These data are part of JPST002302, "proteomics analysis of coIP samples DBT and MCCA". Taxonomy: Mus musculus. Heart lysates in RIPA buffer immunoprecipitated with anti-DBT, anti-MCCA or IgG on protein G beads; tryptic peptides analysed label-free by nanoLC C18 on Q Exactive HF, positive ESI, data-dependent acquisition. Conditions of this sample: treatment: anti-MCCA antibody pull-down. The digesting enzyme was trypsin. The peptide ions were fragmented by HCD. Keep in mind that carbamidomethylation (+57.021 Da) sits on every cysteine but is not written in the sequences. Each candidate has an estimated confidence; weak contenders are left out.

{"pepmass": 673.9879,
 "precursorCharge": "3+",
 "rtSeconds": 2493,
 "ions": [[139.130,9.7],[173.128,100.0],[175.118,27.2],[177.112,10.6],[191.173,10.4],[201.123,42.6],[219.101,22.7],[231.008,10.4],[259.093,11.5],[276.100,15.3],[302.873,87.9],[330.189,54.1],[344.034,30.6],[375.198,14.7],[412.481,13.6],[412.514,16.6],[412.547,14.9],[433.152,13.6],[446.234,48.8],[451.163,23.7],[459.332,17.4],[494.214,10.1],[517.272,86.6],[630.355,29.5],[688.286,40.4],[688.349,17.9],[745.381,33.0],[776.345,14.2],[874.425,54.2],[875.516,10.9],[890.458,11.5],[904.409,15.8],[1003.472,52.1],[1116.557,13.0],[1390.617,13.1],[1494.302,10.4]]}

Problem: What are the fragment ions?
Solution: 175.118 = y1 +R, 375.198 = y3 +AE, 446.234 = y4 +A, 517.272 = y5 +A, 630.355 = y6 +L, 745.381 = y7 +D, 874.425 = y8 +E, 1003.472 = y9 +Q(deam), 1116.557 = y10 +L, 201.123 = b2 +SL, 776.345 = b7, 904.409 = b8 +Q, 1390.617 = b12, 173.128 = a2, 259.093 = internal-Q(deam)E, 276.100 = internal-M(ox)Q

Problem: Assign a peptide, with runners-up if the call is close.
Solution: SLEADLM(ox)QLQ(deam)EDLAAAER
Assignment confidence: 99%

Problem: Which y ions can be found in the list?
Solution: y1, y3, y4, y5, y6, y7, y8, y9 and y10.

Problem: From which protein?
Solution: Myosin-11 (Myh11, O08638), residues 1684 to 1701.